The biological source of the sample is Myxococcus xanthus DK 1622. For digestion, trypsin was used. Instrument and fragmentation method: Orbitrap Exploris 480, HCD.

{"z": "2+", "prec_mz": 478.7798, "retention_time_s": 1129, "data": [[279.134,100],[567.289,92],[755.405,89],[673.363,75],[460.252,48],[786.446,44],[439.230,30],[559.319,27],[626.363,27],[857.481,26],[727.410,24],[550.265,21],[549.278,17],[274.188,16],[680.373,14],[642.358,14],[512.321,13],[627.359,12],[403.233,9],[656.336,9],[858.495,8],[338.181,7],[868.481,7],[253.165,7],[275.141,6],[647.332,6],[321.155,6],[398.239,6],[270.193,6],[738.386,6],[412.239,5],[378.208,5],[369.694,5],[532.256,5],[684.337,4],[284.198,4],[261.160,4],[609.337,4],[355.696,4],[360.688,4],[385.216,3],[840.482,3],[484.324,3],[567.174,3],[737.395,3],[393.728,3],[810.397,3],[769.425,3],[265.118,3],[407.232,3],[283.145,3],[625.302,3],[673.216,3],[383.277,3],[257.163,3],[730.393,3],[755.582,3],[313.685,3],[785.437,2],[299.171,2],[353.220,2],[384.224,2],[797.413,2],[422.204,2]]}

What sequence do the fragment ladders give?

The precursor at m/z 478.7798 with charge 2+ has a neutral mass of 955.545 Da.

Series: y; read from: C-terminus; start: water plus a proton (19.018):
y2 274.188: +255.170 = possibly R + V
y3 403.233: +129.045 = E
y4 460.252: +57.019 = G
y5 559.319: +99.067 = V
y6 673.363: +114.044 = N
y7 786.446: +113.083 = L/I
y8 857.481: +71.035 = A
Remainder from the last y ion to MH+: 99.07 = V

The b-ion series, read from the N-terminus, with a start of 1.007 (one proton):
b(n) 284.198: +283.191 = an unassigned stretch
b(n) 398.239: +114.041 = N

Partial sequence: VALNVGE<255.170>. Each L may be isoleucine.

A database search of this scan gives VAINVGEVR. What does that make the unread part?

The gap of 255.170 is VR, calculated 255.170.
Calculated mass 955.545 Da; observed 955.545 Da.

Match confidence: almost certain
Interpreted peaks: y2 +VR (274.188) | y3 +E (403.233) | y4 +G (460.252) | y5 +V (559.319) | y6 +N (673.363) | y7 +I (786.446) | y7²⁺ (393.728) | y8 +A (857.481) | b3 +VAI (284.198) | b4 +N (398.239) | y2-NH3 (257.163) | y3-H2O (385.216) | y6-NH3 (656.336) | y7-NH3 (769.425) | internal AIN (299.171) | internal INVG (384.224)